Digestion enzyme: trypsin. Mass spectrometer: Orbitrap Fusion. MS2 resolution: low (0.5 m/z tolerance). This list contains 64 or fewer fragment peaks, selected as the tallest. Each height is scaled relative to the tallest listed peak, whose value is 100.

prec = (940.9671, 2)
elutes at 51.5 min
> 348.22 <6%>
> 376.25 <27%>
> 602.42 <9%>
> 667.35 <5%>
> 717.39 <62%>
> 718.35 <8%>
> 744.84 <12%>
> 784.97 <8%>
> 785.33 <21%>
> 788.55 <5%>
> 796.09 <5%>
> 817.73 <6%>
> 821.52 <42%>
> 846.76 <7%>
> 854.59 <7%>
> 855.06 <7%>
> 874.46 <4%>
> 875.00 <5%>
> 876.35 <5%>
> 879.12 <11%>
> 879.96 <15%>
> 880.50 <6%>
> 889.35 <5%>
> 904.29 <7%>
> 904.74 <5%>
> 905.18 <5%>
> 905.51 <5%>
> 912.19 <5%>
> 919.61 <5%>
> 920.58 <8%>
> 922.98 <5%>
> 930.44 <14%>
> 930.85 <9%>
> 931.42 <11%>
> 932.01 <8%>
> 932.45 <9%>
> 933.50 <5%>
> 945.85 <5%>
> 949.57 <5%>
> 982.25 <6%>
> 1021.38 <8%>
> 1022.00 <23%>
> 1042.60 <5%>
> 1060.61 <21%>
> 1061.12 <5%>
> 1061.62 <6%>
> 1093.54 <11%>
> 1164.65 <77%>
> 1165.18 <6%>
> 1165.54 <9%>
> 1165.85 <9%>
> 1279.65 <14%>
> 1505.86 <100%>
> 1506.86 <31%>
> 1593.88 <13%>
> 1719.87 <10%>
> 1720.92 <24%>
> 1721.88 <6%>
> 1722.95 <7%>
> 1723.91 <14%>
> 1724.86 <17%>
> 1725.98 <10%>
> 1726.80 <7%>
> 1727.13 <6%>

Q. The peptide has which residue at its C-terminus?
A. Arginine, symbol R.

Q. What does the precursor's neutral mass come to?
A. The neutral mass is 1879.920 Da, from (m/z − 1.00728) × 2.

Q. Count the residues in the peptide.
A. 15 residues in total.

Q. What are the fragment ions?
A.
* 667.35 = y5+
* 821.52 = y7+
* 949.57 = y8+
* 1093.54 = y10+
* 1164.65 = y11+
* 1279.65 = y12+
* 1505.86 = y14+
* 376.25 = b1+
* 602.42 = b3+
* 717.39 = b4+
* 788.55 = b5+
* 1060.61 = b8+
* 1593.88 = b13+
* 1042.60 = b8-H2O+
* 348.22 = a1+
* 718.35 = b4+ iso1
* 1506.86 = y14+ iso1

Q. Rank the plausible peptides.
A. [TMTpro]-APEDAGSQPGSYEIR (almost certain, 99%)